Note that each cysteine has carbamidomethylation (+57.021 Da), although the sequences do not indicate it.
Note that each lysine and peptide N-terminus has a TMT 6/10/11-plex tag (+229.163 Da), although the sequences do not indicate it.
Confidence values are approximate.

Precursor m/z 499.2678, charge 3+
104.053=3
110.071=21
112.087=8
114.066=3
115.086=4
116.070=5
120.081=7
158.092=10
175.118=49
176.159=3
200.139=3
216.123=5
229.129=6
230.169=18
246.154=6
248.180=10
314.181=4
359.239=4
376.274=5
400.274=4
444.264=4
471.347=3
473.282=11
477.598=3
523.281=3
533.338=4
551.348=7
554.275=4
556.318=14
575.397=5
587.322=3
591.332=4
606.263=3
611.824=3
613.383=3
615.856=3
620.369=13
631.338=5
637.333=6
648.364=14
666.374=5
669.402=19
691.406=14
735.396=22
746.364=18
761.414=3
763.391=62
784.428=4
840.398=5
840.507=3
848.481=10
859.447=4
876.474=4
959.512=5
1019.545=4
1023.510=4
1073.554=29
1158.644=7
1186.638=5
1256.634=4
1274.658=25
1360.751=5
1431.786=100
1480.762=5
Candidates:
1. FRDDLM[Oxidation]NIAR (secure, 99%)
Elemental formula: C61[13C]4H107N18[15N]O19S
Precursor error: -0.0 ppm
Share of listed intensity explained: 54%
Bond coverage: 8 of 9
Source protein: T-complex protein 1 subunit beta (NEMVEDRAFT_v1g124119, A7SMT4)
Protein positions: 129-138
Organism: Nematostella vectensis
Observed mass: 1494.782 Da
Order not shown by the fragments: F1-R2
What each peak is:
m/z 763.391: b4
m/z 175.118: y1
m/z 1073.554: b7-CH4SO
m/z 735.396: a4
m/z 669.402: y6-CH4SO
m/z 230.169: whole tag
m/z 746.364: b4-NH3
m/z 648.364: b3
m/z 556.318: y5-CH4SO
m/z 620.369: a3
m/z 473.282: y4
m/z 158.092: y1-NH3
m/z 848.481: a5
m/z 112.087: R-NH3 immonium
m/z 120.081: F immonium
m/z 229.129: y2-NH3
m/z 246.154: y2
m/z 1186.638: b8-CH4SO
m/z 959.512: b6-CH4SO
m/z 631.338: b3-NH3
m/z 876.474: b5
m/z 1023.510: b6
m/z 533.338: b2
m/z 859.447: b5-NH3
m/z 359.239: y3
m/z 784.428: y7-CH4SO
m/z 104.053: M immonium

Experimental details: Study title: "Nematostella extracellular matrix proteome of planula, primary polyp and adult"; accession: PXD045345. Organism of origin: Nematostella vectensis. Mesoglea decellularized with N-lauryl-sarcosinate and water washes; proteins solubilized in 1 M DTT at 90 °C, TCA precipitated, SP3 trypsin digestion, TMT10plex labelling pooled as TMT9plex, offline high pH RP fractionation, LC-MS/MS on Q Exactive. Conditions of this sample: material: decellularized mesoglea (extracellular matrix). The protease used was trypsin. The instrument in this experiment was Q Exactive.